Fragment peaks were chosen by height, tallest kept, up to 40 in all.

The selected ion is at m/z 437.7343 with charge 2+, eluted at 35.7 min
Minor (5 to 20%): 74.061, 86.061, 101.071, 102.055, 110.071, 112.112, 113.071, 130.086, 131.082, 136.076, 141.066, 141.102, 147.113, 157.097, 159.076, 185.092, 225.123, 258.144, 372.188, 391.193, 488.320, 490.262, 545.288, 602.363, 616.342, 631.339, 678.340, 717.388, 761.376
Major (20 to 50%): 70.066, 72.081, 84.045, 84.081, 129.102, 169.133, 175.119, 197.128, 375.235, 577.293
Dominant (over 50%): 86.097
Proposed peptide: [Delta:H(2)C(2)]-LGTSVSER - tentative, 45%
Precursor neutral mass: 873.454 Da
Explained peaks: 175.119 -> y1, 391.193 -> y3, 490.262 -> y4, 577.293 -> y5, 678.340 -> y6, 197.128 -> b2, 112.112 -> a1, 169.133 -> a2, 131.082 -> GT-CO internal, 141.066 -> GT-H2O internal, 159.076 -> GT internal, 72.081 -> immonium V, 74.061 -> immonium T, 84.045 -> immonium E-H2O, 86.097 -> immonium L/I, 102.055 -> immonium E

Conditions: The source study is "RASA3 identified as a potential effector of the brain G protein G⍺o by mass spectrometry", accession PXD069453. Organism: Mus musculus. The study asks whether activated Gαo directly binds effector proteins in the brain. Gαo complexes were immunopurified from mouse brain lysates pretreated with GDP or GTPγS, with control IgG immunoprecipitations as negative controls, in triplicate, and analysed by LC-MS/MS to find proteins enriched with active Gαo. The sample: material: whole brain lysate immunoprecipitate; treatment: anti-Gαo IP, GDP; dose: 100 µM nucleotide; extract: gel plug in-gel tryptic digest. Enzymatic digestion was performed using trypsin. Recorded with HCD fragmentation (instrument: Q Exactive Plus).